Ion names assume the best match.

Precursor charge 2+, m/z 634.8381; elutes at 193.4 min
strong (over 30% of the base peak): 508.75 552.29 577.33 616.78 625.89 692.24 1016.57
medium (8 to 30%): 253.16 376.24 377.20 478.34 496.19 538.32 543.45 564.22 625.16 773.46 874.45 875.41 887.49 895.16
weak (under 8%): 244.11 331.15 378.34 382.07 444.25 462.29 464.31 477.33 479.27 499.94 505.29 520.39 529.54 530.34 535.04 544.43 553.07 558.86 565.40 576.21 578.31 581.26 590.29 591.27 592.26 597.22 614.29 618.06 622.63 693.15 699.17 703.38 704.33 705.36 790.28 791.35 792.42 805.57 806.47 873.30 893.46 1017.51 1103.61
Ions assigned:
253.16 y2 +SF
382.07 y3 +E
496.19 y4 +N
692.24 y6 +PV
464.31 b2 +[TMT6plex]-AY
577.33 b3 +L
773.46 b5 +PV
887.49 b6 +N
1016.57 b7 +E
1103.61 b8 +S
625.89 prec-H2O²⁺
693.15 y6 13C
1017.51 b7 13C
Best candidate: [TMT6plex]-AYLPVNESF
Match confidence: firm
PTMs: a TMT 6/10/11-plex tag on the N-terminus | Calculated mass: 1267.6651 Da | Precursor error: -2.8 ppm | Cleavages seen: 6 of 8 | Precursor neutral mass: 1267.662 Da | Residues the ladder does not order: A1-Y2, P4-V5

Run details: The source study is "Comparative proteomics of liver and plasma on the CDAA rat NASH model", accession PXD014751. The material is from Rattus norvegicus. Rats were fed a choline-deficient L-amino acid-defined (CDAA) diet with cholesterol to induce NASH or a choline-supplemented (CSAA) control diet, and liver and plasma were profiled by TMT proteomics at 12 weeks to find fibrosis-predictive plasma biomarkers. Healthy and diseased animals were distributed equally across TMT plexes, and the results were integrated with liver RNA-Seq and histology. Recorded for this sample: strain: Han Wistar (RjHan:WI); time: 12 weeks on diet; diet: CDAA and CSAA animals mixed in one TMT plex. Cleavage enzyme: trypsin. Acquisition details: instrument Orbitrap Fusion Lumos, fragmentation CID. Low-resolution MS/MS; allow 0.5 m/z on fragment masses.